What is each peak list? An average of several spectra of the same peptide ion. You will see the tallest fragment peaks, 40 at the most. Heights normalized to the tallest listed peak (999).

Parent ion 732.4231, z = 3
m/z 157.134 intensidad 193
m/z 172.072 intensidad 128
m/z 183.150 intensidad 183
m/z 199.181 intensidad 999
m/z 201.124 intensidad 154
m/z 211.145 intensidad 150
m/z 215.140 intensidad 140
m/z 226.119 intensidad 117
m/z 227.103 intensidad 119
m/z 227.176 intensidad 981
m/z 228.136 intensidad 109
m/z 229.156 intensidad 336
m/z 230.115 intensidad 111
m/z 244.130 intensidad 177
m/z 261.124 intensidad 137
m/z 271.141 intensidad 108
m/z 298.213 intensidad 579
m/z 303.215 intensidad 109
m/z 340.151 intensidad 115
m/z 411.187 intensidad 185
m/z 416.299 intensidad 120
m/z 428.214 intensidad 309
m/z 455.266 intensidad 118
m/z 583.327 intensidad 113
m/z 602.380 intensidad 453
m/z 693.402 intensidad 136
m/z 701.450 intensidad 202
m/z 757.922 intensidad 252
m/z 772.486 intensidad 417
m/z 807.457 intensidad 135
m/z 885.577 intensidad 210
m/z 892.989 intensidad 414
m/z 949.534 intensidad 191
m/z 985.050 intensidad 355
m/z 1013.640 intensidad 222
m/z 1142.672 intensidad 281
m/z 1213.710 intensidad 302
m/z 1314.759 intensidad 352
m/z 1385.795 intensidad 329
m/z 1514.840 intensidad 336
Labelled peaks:
y2	303.215
y3	416.299
y4	602.380
y5	701.450
y6	772.486
y7	885.577
y9	1142.672
y10	1213.710
y11	1314.759
y12	1385.795
y12(2+)	693.402
y13	1514.840
y13(2+)	757.922
y14(2+)	807.457
y16(2+)	892.989
y17(2+)	949.534
y18(2+)	985.050
b2	227.176
b3	298.213
a2	199.181
internal GN	172.072
internal ATA-18	226.119
internal ATA	244.130
internal GNV	271.141
Candidate peptides:
#1 ILALGNVEATAEQIAVWLRK: very strong, 99%
PTMs: none
Intensity explained: 74%
Cleavages seen: 15 of 19
Order not fixed by the main ion series: G5-N6, E12-Q13, R19-K20

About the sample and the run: The sample was obtained from Escherichia coli. Fragment ions were generated by HCD.